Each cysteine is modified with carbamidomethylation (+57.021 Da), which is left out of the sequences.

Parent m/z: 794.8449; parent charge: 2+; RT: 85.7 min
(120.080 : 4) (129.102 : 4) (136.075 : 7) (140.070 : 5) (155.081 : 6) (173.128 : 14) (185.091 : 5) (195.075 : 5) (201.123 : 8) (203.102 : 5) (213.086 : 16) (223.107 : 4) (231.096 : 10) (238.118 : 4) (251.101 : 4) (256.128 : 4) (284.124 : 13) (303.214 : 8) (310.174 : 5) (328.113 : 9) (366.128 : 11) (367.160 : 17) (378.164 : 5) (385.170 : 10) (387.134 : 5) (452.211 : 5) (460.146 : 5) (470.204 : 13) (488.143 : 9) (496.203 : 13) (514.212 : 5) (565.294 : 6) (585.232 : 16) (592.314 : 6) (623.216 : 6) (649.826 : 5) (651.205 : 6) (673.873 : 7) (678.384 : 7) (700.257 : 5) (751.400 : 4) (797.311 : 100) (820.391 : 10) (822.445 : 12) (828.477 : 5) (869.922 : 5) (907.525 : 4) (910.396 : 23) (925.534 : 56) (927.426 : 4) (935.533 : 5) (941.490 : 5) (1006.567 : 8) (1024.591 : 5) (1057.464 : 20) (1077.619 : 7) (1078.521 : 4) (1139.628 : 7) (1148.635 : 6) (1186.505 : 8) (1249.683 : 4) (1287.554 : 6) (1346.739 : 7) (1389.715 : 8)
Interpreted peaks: 310.174 y2 +YK, 470.204 y3 +C, 585.232 y4 +D, 700.257 y5 +D, 797.311 y6 +P, 910.396 y7 +L, 1057.464 y8 +F, 1186.505 y9 +E, 1287.554 y10 +T, 231.096 b2 +ET, 129.102 y1-H2O, 213.086 b2-H2O, 284.124 b3-H2O, 385.170 b4-H2O, 514.212 b5-H2O, 203.102 a2, 328.113 int. PDD, 378.164 int. TEF, 488.143 int. PDDC, 651.205 int. PDDCY, 120.080 imm F, 136.075 imm Y
Best match: ETATEFLPDDCYK (0.99)
Elemental formula: C69H101N15O26S
Precursor error: -0.7 ppm
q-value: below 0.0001
Species: Mytilus edulis
Neutral mass: 1587.675 Da
Order not fixed by the main ion series: E1-T2, Y12-K13
Probable second peptide in the scan: TVSYDVPPQEILTK (2+), giving 201.123 b2, 828.477 y7, 925.534 y8, 1139.628 y10, 1389.715 y12

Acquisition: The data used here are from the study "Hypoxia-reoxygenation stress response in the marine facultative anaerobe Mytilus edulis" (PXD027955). The sample originates from Mytilus edulis. The sample: material: digestive gland mitochondria; extract: phosphoprotein enrichment; treatment: hypoxia-reoxygenation (10 min anoxia, 15 min reoxygenation). Enzymatic digestion was performed using trypsin. MS/MS acquired on Q Exactive.